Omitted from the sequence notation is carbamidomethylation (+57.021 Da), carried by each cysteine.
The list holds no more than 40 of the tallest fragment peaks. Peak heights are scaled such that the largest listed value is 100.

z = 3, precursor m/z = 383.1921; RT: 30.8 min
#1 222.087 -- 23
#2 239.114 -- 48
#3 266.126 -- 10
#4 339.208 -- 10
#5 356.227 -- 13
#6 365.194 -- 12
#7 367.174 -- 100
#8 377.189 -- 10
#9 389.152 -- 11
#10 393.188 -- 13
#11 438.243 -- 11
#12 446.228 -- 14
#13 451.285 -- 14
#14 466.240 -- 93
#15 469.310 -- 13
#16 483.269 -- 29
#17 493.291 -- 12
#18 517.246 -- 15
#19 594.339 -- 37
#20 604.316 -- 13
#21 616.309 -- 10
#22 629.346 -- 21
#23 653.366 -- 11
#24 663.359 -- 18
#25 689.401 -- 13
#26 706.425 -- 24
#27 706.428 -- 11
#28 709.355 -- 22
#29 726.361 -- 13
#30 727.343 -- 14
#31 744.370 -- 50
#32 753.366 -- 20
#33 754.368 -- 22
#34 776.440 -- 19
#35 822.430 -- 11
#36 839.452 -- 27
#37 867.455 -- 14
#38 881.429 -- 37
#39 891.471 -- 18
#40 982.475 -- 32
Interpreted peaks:
  239.11 b2+ +TH
  367.17 b3+ +Q
  466.24 b4+ +V
  594.34 b5+ +K
  867.46 b7+ +IC
  982.48 b8+ +D
  446.23 y7-H2O++
  689.40 b6-H2O+
  839.45 a7+
  377.19 prec-H2O+++
  356.23 internal QVK
  365.19 internal HQV
  389.15 internal ICD
  493.29 internal HQVK
  517.25 internal KICD
Ranking:
  THQVKICDF (50%)
  THQVKLCDF (50%)
Measured neutral mass: 1146.554 Da

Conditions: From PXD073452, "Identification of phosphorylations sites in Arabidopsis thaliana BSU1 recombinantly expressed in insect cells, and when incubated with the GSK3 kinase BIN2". The biological material was derived from Arabidopsis thaliana. Protease: chymotrypsin.